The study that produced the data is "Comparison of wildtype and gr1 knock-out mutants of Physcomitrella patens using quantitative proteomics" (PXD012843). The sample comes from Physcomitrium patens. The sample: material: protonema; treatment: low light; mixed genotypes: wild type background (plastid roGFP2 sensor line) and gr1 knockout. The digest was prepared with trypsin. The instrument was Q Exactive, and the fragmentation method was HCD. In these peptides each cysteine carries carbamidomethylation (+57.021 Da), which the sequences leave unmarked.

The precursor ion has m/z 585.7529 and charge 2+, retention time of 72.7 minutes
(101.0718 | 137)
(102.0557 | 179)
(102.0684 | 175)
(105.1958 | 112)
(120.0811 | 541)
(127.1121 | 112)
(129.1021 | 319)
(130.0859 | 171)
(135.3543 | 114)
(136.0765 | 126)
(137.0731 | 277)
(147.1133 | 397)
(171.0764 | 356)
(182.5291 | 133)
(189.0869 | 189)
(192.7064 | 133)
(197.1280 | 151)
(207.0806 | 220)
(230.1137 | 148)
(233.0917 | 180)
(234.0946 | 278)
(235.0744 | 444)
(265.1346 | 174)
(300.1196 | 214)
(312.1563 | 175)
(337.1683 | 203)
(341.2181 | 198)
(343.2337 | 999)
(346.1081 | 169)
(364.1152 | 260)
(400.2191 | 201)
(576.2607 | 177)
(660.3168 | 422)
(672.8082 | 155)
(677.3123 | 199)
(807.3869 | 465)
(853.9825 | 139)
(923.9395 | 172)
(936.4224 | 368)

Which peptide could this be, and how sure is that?
M(ox)SEFSDDPVK
Assignment confidence: 99%
Next best: none in contention

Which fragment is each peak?
147.1133 is y1 | 343.2337 is y3 | 660.3168 is y6 | 807.3869 is y7 | 936.4224 is y8 | 235.0744 is b2 | 364.1152 is b3 | 129.1021 is y1-18 | 130.0859 is y1-17 | 171.0764 is b2-64 | 300.1196 is b3-64 | 346.1081 is b3-18 | 207.0806 is a2 | 197.1280 is int. PV | 312.1563 is int. DPV | 102.0557 is imm. E | 120.0811 is imm. F

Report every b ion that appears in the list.
b2 and b3.

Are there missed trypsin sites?
No, none.

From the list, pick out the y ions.
y1, y3, y6, y7 and y8.